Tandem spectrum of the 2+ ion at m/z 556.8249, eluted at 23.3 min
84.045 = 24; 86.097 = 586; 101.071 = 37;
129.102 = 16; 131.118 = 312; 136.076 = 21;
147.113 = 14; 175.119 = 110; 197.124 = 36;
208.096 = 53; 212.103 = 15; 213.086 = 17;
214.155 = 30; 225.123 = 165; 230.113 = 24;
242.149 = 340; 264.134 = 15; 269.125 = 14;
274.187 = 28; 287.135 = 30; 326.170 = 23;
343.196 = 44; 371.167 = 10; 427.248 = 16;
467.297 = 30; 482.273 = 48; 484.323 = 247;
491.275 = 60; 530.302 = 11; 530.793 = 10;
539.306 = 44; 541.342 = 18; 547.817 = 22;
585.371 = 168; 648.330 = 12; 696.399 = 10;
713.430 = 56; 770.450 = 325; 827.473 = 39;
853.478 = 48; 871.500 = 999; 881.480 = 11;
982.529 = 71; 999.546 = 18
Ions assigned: {"175.119": "y1 +R", "274.187": "y2 +V", "484.323": "y4 +PI", "585.371": "y5 +T", "713.430": "y6 +Q", "770.450": "y7 +G", "871.500": "y8 +T", "242.149": "b2 +LQ", "343.196": "b3 +T", "467.297": "y4-NH3", "696.399": "y6-NH3", "427.248": "y8-H2O(2+)", "982.529": "y9-NH3", "491.275": "y9-H2O(2+)", "225.123": "b2-NH3", "326.170": "b3-NH3", "214.155": "a2", "547.817": "p-H2O(2+)", "212.103": "QT-H2O internal", "230.113": "QT internal", "269.125": "QTG-H2O internal", "287.135": "QTG internal", "84.045": "immonium Q-NH3", "86.097": "immonium L/I", "101.071": "immonium Q"}
Proposed sequence: LQTGQTPIVR 0.99
Mods: none
Formula: C48H85N15O15
Theoretical neutral mass: 1111.6350 Da
Precursor mass error: +0.3 ppm
Matched intensity: 82%
Bond coverage: 7 of 9
Precursor neutral mass: 1111.635 Da

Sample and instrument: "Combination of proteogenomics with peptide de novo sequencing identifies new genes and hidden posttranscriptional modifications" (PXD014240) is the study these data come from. The specimen is from Sordaria macrospora. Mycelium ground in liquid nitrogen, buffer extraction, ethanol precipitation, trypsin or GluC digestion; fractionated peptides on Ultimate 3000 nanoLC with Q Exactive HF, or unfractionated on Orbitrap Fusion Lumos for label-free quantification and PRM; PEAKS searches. Conditions of this sample: strain: R19027 (wild type); genotype: wild type; genome: PRJNA391581; material: mycelium; time: 7 days; medium: BMM liquid medium; method: trypsin digestion, pH 8. enzyme=trypsin.